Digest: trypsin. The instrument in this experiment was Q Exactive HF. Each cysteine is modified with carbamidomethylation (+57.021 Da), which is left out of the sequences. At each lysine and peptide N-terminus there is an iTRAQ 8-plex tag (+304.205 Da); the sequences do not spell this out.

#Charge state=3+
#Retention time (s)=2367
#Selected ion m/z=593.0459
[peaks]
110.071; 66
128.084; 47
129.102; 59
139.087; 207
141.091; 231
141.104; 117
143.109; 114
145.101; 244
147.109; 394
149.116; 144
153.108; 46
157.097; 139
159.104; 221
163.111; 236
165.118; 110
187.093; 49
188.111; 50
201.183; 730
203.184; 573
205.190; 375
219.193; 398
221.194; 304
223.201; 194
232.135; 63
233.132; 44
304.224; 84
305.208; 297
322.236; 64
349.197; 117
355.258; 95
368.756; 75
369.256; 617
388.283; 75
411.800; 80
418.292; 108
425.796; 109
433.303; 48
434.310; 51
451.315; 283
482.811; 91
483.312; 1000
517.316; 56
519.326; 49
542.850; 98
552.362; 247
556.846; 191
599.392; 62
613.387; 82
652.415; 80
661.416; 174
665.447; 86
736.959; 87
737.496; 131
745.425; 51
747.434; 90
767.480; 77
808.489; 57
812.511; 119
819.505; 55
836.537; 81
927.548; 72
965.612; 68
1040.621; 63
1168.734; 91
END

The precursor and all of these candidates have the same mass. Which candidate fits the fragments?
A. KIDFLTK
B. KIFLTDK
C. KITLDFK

Option A: KIDFLTK.

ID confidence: 99%
Assigned peaks:
ion	m/z
intact tag	305.208
b(1) 2+	369.256
b(2) 2+	425.796
y(1)-H2O	433.303
y(1)	451.315
b(3) 2+	483.312
y(2)	552.362
b(4) 2+	556.846
b(5) 2+	613.387
y(3)	665.447
y(4)	812.511
b(3)	965.612
y(6)	1040.621